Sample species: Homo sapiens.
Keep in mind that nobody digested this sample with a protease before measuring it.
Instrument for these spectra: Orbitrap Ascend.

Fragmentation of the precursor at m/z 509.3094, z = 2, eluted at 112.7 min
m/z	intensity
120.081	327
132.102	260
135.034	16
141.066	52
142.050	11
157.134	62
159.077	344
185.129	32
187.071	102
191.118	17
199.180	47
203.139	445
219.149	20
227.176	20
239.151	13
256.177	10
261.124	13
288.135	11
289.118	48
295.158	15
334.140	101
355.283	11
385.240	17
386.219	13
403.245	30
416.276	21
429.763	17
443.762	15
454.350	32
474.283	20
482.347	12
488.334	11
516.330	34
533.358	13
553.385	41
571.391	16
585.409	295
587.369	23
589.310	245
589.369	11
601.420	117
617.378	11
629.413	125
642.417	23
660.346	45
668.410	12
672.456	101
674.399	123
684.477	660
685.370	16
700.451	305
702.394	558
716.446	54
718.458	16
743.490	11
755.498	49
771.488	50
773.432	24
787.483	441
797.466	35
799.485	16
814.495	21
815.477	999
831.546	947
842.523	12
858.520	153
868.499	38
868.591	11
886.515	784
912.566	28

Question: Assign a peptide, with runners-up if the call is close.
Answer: DAFVRLIAL - confident

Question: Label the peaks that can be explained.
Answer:
120.081 Imm-F
132.102 y1
159.077 a2
185.129 y2-H2O
187.071 b2
199.180 internal LI-CO
203.139 y2
227.176 internal LI
256.177 internal VR
295.158 b5++
334.140 b3
403.245 internal FVR
416.276 y7++
443.762 b8++
474.283 internal AFVR
482.347 internal VRLI
516.330 internal FVRL
585.409 y5
589.310 b5
674.399 a6
684.477 y6
685.370 b6-NH3
702.394 b6
787.483 a7
797.466 b7-H2O
815.477 b7
831.546 y7
858.520 a8
868.499 b8-H2O
886.515 b8